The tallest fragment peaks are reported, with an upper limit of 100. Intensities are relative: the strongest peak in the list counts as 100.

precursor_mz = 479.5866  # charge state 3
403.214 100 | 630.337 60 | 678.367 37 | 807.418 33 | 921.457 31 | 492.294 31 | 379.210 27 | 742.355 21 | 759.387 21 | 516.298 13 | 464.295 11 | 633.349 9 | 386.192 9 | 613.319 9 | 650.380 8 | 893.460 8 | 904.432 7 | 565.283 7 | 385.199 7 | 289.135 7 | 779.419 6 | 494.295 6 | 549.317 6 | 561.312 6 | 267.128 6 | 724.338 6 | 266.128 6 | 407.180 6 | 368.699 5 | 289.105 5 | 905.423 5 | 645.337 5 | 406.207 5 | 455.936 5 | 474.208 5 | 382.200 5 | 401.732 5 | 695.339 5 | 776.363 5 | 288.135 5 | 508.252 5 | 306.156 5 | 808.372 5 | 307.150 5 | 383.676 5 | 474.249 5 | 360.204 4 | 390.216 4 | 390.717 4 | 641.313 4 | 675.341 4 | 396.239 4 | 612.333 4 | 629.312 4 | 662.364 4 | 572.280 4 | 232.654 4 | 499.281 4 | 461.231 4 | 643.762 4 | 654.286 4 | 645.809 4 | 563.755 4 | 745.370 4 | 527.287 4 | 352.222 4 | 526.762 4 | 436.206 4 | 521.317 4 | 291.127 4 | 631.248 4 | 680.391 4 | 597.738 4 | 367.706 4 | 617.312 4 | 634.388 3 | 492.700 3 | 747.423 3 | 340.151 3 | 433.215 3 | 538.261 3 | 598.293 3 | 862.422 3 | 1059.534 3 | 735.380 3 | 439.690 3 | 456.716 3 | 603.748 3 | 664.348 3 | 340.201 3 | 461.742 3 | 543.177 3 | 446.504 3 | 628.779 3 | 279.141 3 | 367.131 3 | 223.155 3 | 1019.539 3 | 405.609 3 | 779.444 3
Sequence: AGHILWENLPMR - confident
Elemental formula: C65H101N19O16S | Matched intensity: 56% | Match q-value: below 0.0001
Assigned peaks: {"y3": 403.214, "y5": 630.337, "b6": 678.367, "b7": 807.418, "b8": 921.457, "b5": 492.294, "b4": 379.210, "y6-NH3": 742.355, "y6": 759.387, "y4": 516.298, "y3-NH3": 386.192, "y5-NH3": 613.319, "a6": 650.380, "a8": 893.460, "b8-NH3": 904.432, "y2-NH3": 289.135, "a7": 779.419, "b3": 266.128, "y2": 306.156, "b8²⁺": 461.231}

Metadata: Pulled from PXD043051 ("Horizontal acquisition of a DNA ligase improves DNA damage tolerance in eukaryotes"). Biological source: Adineta vaga. The digestion used trypsin. Source instrument: timsTOF Pro.